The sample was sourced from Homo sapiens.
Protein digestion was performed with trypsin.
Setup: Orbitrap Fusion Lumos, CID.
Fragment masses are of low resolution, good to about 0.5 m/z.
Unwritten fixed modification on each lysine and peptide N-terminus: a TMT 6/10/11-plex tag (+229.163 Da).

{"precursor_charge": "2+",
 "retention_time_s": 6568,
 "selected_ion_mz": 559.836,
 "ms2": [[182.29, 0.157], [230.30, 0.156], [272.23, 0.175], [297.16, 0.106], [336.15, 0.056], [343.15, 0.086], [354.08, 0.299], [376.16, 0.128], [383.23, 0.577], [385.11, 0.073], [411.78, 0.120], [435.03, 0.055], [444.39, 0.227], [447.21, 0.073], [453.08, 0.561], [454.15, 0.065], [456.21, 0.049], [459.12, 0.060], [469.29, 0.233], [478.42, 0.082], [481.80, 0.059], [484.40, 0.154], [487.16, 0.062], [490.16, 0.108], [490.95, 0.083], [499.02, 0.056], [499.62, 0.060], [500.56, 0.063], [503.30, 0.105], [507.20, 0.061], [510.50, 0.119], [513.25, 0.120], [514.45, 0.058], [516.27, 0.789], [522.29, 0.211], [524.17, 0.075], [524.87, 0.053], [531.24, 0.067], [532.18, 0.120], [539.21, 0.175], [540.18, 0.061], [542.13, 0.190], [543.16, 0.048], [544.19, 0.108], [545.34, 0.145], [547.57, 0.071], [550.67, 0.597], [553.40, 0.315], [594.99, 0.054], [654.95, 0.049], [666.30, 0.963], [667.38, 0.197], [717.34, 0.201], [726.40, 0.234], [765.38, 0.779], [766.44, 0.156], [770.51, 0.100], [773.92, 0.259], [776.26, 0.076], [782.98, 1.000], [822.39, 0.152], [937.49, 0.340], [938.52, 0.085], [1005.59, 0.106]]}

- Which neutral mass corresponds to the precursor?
  1117.657 Da, i.e. (m/z − 1.00728) × 2.

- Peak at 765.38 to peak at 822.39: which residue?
  Gap: 57.01 | Match: glycine (G) | Residue mass: 57.02

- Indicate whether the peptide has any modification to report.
  No.

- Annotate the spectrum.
  297.16 -> y2, 336.15 -> y3-H2O, 343.15 -> b1, 354.08 -> y3, 435.03 -> y4-H2O, 453.08 -> y4, 454.15 -> y4 13C, 550.67 -> precursor-H2O(2+), 553.40 -> b3, 666.30 -> b4, 667.38 -> b4 13C, 765.38 -> b5, 766.44 -> b5 13C, 776.26 -> y7, 822.39 -> b6, 937.49 -> b7, 938.52 -> b7 13C

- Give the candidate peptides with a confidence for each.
  * IPIIVGDY (secure, 99%)

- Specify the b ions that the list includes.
  b1, b3, b4, b5, b6 and b7.

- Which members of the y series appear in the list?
  y2, y3, y4 and y7.

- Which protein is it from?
  Sorting nexin-9 (SNX9, Q9Y5X1), residues 232 to 239.